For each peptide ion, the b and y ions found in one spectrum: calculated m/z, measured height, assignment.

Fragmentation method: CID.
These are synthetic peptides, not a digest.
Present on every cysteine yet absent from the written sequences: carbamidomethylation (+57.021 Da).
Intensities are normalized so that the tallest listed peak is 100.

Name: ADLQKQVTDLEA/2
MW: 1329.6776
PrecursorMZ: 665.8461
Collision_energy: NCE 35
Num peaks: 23
219.098 5 y(2)
300.155 3 b(3)
332.182 7 y(3)
428.214 7 b(4)
442.745 1 b(8)^2+
447.209 6 y(4)
500.259 11 b(9)^2+
516.272 4 y(9)^2+
548.256 28 y(5)
556.309 4 b(5)
556.801 41 b(10)^2+
572.814 13 y(10)^2+
621.322 100 b(11)^2+
630.328 6 y(11)^2+
647.325 28 y(6)
684.367 8 b(6)
775.383 6 y(7)
783.436 45 b(7)
884.484 23 b(8)
903.478 10 y(8)
999.511 20 b(9)
1031.537 3 y(9)
1112.595 38 b(10)

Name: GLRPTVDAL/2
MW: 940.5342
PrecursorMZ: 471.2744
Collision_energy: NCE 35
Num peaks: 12
203.139 8 y(2)
318.166 6 y(3)
327.214 18 b(3)
370.208 2 b(7)^2+
405.727 100 b(8)^2+
417.234 1 y(4)
525.314 3 b(5)
615.335 14 y(6)
624.383 16 b(6)
739.410 15 b(7)
771.436 2 y(7)
810.447 40 b(8)

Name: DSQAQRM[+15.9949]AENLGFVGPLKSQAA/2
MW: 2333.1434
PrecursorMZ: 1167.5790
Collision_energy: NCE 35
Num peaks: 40
402.162 1 b(4)
504.278 9 y(5)
594.343 1 y(12)^2+
659.296 2 b(12)^2+
686.322 5 b(6)
714.414 11 y(7)
715.886 3 y(14)^2+
732.830 1 b(13)^2+
771.436 42 y(8)
782.365 2 b(14)^2+
810.875 1 b(15)^2+
833.357 2 b(7)
859.402 2 b(16)^2+
870.504 16 y(9)
902.972 2 y(17)^2+
904.394 4 b(8)
915.944 2 b(17)^2+
967.002 3 y(18)^2+
979.991 1 b(18)^2+
1002.520 4 y(19)^2+
1017.573 10 y(10)
1023.507 6 b(19)^2+
1033.437 17 b(9)
1066.549 4 y(20)^2+
1074.594 27 y(11)
1087.537 17 b(20)^2+
1110.066 100 y(21)^2+
1123.055 11 b(21)^2+
1147.480 7 b(10)
1187.678 6 y(12)
1260.564 17 b(11)
1301.721 17 y(13)
1317.585 8 b(12)
1430.764 5 y(14)
1464.654 18 b(13)
1501.801 5 y(15)
1563.722 48 b(14)
1620.744 17 b(15)
1648.836 1 y(16)
1830.880 6 b(17)